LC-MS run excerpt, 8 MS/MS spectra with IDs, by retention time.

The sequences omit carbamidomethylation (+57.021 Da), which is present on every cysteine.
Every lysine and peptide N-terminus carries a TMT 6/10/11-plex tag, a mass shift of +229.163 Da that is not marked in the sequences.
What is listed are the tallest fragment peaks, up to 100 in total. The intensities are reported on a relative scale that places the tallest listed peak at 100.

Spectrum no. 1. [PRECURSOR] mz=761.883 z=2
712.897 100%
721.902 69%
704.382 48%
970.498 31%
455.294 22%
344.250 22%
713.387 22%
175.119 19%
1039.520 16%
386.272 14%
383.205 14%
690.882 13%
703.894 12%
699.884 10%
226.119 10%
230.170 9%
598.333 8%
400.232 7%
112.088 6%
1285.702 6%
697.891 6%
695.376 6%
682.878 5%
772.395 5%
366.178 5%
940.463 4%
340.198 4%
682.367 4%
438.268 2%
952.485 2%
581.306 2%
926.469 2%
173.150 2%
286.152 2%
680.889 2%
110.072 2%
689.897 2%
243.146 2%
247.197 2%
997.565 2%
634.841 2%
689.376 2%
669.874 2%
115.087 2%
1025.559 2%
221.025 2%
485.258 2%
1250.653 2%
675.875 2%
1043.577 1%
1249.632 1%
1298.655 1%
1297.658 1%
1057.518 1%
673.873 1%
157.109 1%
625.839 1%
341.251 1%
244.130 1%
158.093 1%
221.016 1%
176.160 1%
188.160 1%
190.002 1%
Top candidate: RS(+79.97)PTSSPTPQR (confidence 99%)
Observed mass: 1521.751 Da
Stretches of unproven order: P3-T4, P7-T8, P9-Q10
What each peak is:
112.088  R-17 immonium
157.109  y1-18
158.093  y1-17
175.119  y1
226.119  PQ internal
230.170  intact tag
286.152  y2-17
383.205  y3-17
386.272  b1
400.232  y3
455.294  b2-98
581.306  y5-17
598.333  y5
625.839  b10-98(2+)
712.897  parent-98(2+)
772.395  y7
952.485  y9-18
970.498  y9
1025.559  b8-98
1039.520  y10-98

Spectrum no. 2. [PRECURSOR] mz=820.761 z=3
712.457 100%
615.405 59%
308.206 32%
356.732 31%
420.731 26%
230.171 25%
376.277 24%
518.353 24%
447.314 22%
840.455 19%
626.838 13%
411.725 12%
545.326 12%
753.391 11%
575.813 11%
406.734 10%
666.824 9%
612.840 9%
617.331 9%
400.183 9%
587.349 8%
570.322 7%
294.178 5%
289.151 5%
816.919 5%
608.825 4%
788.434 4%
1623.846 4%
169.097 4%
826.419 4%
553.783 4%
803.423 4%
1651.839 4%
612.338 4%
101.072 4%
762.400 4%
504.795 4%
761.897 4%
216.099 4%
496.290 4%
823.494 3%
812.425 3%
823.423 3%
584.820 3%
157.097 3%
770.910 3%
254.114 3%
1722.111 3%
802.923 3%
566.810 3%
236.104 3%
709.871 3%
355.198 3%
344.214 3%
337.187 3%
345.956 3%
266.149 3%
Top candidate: NSRPSS(+79.97)PVNTPSSQPPAAK (confidence 85%); NSRPS(+79.97)SPVNTPSSQPPAAK (confidence 15%)
Too few site-determining ions to place the modification firmly.
Observed mass: 2459.261 Da
Stretches of unproven order: S2-R3, P4-Q14
What each peak is, taking the likeliest candidate:
101.072  Q immonium
169.097  PA internal
216.099  NT internal
230.171  intact tag
266.149  PPA internal
294.178  b3(2+)
308.206  y4(2+)
337.187  PPAA internal
344.214  b1
356.732  y5(2+)
376.277  y1
400.183  NTPS internal
420.731  b6-98(2+)
447.314  y2
518.353  y3
570.322  b3-17
575.813  b9-98(2+)
587.349  b3
615.405  y4
712.457  y5
761.897  b13-98(2+)
762.400  b13-98(2+) iso1
823.494  y6-17
840.455  b6-98

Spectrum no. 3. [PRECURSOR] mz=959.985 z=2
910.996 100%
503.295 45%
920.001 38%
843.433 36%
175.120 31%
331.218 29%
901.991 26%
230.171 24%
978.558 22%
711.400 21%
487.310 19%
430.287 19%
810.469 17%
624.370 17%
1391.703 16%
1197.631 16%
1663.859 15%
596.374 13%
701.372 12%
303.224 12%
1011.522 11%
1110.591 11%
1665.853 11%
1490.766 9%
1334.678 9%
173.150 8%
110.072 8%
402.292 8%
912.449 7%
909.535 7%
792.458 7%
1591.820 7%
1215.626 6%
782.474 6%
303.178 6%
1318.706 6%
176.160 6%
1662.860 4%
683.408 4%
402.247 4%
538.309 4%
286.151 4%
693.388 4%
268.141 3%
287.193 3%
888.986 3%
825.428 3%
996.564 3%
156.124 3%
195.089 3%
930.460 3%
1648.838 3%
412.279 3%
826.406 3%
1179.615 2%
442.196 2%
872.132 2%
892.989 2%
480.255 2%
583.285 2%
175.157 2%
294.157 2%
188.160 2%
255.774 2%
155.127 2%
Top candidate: TVGHSVVS(+79.97)PQDTVQR (confidence 99%)
Observed mass: 1917.955 Da
Stretches of unproven order: P9-D11
What each peak is:
110.072  H immonium
175.120  y1
195.089  GH internal
230.171  intact tag
286.151  y2-17
294.157  VGH internal
303.178  y2
303.224  a1
331.218  b1
402.247  y3
402.292  a2
412.279  b2-18
430.287  b2
442.196  PQDT internal
487.310  b3
503.295  y4
538.309  b9-98(2+)
596.374  a4
624.370  b4
683.408  a5
693.388  b5-18
711.400  b5
782.474  a6
792.458  b6-18
810.469  b6
825.428  y7-18
826.406  y7-17
843.433  y7
909.535  b7
910.996  parent-98(2+)
912.449  y8-98
978.558  b8-98
1011.522  y9-98
1110.591  y10-98
1197.631  y11-98
1318.706  b11-98
1334.678  y12-98
1391.703  y13-98
1490.766  y14-98

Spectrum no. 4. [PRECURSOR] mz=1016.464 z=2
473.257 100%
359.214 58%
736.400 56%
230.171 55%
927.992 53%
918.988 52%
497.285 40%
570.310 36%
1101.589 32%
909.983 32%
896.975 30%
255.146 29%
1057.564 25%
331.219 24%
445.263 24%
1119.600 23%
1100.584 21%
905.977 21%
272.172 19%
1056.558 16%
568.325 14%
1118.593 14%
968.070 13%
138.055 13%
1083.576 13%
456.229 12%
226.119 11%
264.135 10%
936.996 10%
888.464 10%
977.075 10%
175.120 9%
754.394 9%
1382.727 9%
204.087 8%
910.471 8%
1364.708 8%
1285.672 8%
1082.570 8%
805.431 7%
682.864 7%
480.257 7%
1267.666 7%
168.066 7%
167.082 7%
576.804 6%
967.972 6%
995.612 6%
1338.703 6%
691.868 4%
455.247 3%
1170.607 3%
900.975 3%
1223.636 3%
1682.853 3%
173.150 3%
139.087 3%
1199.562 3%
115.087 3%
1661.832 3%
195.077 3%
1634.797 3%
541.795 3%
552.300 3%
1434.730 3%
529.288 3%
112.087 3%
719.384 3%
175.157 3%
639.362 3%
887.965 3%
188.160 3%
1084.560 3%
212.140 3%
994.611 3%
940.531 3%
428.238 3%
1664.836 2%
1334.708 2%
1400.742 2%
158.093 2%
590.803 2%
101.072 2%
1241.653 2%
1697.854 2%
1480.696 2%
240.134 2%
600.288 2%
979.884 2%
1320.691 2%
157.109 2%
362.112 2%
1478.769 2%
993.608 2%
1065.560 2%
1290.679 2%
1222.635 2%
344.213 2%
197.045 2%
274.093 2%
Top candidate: ENPPS(+79.97)PPTS(+79.97)PAAPQPR (confidence 85%); ENPPSPPT(+79.97)S(+79.97)PAAPQPR (confidence 10%)
Too few site-determining ions to place the modification firmly.
Observed mass: 2030.913 Da
Stretches of unproven order: P4-P10, P13-Q14
What each peak is, taking the likeliest candidate:
101.072  Q immonium
112.087  R-17 immonium
157.109  y1-18
158.093  y1-17
175.120  y1
226.119  PQ internal
230.171  intact tag
240.134  PAA internal
255.146  y2-17
272.172  y2
331.219  a1
359.214  b1
362.112  PPS(+79.97) internal
445.263  a2
455.247  b2-18
456.229  b2-17
473.257  b2
480.257  y4-17
497.285  y4
552.300  b3-18
568.325  y5
570.310  b3
639.362  y6
719.384  y7-17
805.431  y8-98
1100.584  y11-98

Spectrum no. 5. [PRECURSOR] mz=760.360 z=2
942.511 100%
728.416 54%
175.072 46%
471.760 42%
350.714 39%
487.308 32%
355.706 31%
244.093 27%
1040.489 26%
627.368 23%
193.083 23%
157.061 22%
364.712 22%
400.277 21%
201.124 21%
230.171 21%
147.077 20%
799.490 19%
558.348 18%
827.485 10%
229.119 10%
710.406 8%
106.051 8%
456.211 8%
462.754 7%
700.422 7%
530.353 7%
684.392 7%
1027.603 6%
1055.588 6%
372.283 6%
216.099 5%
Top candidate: GLSAS(+79.97)TVDLSSSS (confidence 90%); GLSAST(+79.97)VDLSSSS (confidence 10%)
Too few site-determining ions to place the modification firmly.
Observed mass: 1518.705 Da
Stretches of unproven order: G1-L2, S5-D8, L9-S11
What each peak is, taking the likeliest candidate:
106.051  y1
175.072  y2-18
193.083  y2
201.124  LS internal
229.119  DL internal
230.171  intact tag
372.283  a2
400.277  b2
487.308  b3
530.353  a4
558.348  b4
627.368  b5-98
728.416  b6-98
827.485  b7-98
942.511  b8-98
1040.489  b8
1055.588  b9-98

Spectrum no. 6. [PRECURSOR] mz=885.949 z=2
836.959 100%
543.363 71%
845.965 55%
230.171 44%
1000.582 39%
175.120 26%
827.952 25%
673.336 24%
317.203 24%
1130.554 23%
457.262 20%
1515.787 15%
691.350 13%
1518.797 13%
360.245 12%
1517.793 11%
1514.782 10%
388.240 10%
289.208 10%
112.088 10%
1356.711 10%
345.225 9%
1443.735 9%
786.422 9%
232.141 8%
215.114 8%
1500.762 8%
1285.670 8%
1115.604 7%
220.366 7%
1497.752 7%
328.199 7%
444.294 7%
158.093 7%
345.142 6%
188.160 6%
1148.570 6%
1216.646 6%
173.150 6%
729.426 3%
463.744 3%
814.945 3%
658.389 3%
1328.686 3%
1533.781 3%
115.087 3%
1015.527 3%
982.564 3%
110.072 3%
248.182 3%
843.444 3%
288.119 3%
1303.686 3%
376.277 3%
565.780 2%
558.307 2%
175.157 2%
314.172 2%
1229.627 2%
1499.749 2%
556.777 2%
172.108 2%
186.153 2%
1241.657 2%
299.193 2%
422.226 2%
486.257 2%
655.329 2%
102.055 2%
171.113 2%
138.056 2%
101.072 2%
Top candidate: SAS(+79.97)TDLGTADVVLGR (confidence 98%)
Observed mass: 1769.883 Da
Stretches of unproven order: L6-T8
What each peak is:
112.088  R-17 immonium
158.093  y1-17
171.113  LG internal
175.120  y1
215.114  y2-17
230.171  intact tag
232.141  y2
288.119  TAD internal
289.208  a1
314.172  DVV internal
317.203  b1
328.199  y3-17
345.142  GTAD internal
345.225  y3
360.245  a2
388.240  b2
444.294  y4
457.262  b3-98
543.363  y5
558.307  y11(2+)
658.389  y6
673.336  b5-98
729.426  y7
786.422  b6-98
836.959  parent-98(2+)
843.444  b7-98
982.564  y10-18
1000.582  y10
1015.527  b9-98
1115.604  y11
1130.554  b10-98
1216.646  y12
1229.627  b11-98
1285.670  y13-98
1328.686  b12-98
1356.711  y14-98

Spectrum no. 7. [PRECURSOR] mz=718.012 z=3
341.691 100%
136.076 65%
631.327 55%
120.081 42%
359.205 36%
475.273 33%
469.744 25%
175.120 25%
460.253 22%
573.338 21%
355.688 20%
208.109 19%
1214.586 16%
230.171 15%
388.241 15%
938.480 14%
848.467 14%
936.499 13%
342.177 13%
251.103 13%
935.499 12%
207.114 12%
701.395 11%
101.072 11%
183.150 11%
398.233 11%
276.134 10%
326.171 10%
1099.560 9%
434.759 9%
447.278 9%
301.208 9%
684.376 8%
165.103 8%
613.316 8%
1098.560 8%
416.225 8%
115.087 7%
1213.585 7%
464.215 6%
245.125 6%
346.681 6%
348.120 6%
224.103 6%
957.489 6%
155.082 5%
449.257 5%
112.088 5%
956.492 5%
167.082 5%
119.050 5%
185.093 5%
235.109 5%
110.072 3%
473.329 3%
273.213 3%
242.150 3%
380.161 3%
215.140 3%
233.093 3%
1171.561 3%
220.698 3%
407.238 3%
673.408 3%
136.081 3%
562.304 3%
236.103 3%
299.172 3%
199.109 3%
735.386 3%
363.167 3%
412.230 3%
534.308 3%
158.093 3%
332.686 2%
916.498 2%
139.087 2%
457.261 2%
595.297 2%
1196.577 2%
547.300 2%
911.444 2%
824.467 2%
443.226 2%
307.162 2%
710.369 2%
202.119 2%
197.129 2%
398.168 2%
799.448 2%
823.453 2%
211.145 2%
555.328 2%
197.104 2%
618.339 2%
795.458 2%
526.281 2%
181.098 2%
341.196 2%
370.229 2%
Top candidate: ASSSS(+79.97)PLDYSFQLTPSR (confidence 95%)
Observed mass: 2151.014 Da
Stretches of unproven order: S5-L7, P15-S16
What each peak is:
101.072  Q immonium
112.088  R-17 immonium
120.081  F immonium
136.076  Y immonium
158.093  y1-17
167.082  PS-18 internal
175.120  y1
181.098  TP-18 internal
183.150  PL-28 internal
185.093  PS internal
197.129  LT-18 internal
199.109  TP internal
207.114  SF-28 internal
211.145  PL internal
215.140  LT internal
230.171  intact tag
233.093  YS-18 internal
235.109  SF internal
242.150  QL internal
245.125  y2-17
251.103  YS internal
273.213  a1
276.134  FQ internal
301.208  b1
326.171  PLD internal
341.196  y3-18
342.177  y3-17
359.205  y3
363.167  SFQ internal
370.229  b2-18
388.241  b2
416.225  y7-17(2+)
443.226  y4-17
447.278  a3
457.261  b3-18
460.253  y4
475.273  b3
534.308  a4
555.328  y5-18
562.304  b4
573.338  y5
631.327  b5-98
684.376  y6-17
701.395  y6
848.467  y7
935.499  y8
936.499  y8 iso1
956.492  b8-98
957.489  b8-98 iso1
1098.560  y9
1099.560  y9 iso1
1213.585  y10

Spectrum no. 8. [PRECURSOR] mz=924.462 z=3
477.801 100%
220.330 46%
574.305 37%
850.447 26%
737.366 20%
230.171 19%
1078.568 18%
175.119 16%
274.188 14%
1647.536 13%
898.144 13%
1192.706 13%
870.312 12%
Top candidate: SQEYLLDEGM(+15.99)APGT(+79.97)PPKEVR (confidence 90%)
Observed mass: 2770.364 Da
Stretches of unproven order: S1-E3, L6-D7, E8-T14, P15-E18
What each peak is:
175.119  y1
230.171  intact tag
274.188  y2
477.801  y6(2+)
574.305  b3
737.366  b4
850.447  b5
1078.568  b7

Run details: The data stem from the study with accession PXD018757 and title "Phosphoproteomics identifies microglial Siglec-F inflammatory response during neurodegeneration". The analysed material came from Mus musculus. Conditions of this sample: method: TMT labelled, phosphopeptide enrichment, LC-MS/MS. Proteins were proteolysed with trypsin. The peptide ions were fragmented by HCD.